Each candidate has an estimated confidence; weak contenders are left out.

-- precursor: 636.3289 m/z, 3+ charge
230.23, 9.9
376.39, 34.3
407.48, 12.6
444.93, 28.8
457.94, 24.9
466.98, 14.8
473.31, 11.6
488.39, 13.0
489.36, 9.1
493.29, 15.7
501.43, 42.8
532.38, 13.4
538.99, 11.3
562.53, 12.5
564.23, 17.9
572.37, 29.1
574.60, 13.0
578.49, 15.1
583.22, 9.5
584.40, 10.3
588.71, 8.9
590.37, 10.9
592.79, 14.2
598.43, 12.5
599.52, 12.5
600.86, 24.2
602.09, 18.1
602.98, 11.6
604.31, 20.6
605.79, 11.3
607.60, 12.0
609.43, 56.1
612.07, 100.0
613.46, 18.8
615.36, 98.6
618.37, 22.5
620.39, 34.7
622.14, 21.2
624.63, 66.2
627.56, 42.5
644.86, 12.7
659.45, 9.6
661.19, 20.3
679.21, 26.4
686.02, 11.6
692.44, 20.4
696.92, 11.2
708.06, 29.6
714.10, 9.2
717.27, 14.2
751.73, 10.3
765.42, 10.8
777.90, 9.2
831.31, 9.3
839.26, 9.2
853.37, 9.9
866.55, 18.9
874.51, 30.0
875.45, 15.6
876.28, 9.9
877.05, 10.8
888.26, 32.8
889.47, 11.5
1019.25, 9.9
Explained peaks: y8++ 444.93, y9++ 488.39, y4 493.29, b7-H2O++ 501.43, y10++ 538.99, y5 564.23, y6 692.44, b11++ 708.06, b5 831.31, y8 888.26
Proposed peptide: [+229.1629]-NW[+15.9949]VSVTSPVQASAC[+57.0215]R - speculative, 35%
Precursor neutral mass: 1905.965 Da

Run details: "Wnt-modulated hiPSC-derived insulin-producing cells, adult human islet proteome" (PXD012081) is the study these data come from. The sample was prepared from Homo sapiens. The sample: run type: fraction series; material: hiPSC-derived pancreatic endocrine cells and adult pancreatic islets (mixed in TMT pool); extract: basic pH reversed-phase peptide fraction. The proteins had been digested by trypsin. Instrument used: Orbitrap Fusion. Fragmentation used: CID. Low-resolution MS/MS; allow 0.5 m/z on fragment masses.